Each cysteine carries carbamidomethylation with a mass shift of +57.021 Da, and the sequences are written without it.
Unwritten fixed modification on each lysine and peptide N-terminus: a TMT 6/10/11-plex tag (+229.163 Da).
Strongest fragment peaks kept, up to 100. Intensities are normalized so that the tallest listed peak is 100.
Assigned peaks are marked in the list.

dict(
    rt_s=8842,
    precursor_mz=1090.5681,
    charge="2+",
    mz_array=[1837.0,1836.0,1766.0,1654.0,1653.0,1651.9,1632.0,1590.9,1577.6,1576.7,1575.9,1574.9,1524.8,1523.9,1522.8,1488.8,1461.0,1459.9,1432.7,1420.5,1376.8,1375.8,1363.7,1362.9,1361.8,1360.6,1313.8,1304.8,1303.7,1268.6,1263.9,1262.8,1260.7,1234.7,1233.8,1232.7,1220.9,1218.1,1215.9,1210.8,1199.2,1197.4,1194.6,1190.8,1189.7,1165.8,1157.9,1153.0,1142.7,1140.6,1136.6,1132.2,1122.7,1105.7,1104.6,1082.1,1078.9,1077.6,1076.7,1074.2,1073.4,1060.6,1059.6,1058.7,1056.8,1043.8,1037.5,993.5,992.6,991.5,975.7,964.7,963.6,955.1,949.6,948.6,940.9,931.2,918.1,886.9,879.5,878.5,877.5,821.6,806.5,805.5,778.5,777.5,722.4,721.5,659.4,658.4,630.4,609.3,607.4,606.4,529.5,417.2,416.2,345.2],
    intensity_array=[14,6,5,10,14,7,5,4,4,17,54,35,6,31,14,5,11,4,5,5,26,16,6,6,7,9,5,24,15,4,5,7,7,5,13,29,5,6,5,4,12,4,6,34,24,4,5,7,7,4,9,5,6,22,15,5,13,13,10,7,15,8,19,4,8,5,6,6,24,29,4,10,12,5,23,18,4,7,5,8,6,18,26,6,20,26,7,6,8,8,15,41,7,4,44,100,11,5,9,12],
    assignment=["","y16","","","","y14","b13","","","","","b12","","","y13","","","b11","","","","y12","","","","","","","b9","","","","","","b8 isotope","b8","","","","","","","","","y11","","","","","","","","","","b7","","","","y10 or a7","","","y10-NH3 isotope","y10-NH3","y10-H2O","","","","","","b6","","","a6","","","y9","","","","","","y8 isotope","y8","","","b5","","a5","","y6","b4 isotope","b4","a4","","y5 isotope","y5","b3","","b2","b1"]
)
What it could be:
1) DALEFWLQAGVDGFQVR, 0.99
Mods: only the fixed ones | Cleavages seen: 12 of 16 | Species: Homo sapiens | Precursor neutral mass: 2179.122 Da | Stretches of unproven order: G10-V11, F14-R17

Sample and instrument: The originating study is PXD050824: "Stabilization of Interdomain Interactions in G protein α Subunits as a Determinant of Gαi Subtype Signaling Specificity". The sample was prepared from Homo sapiens. Digested with trypsin. The peptide ions were fragmented by CID; the mass spectrometer was Orbitrap Fusion. Fragment tolerance: 0.5 m/z.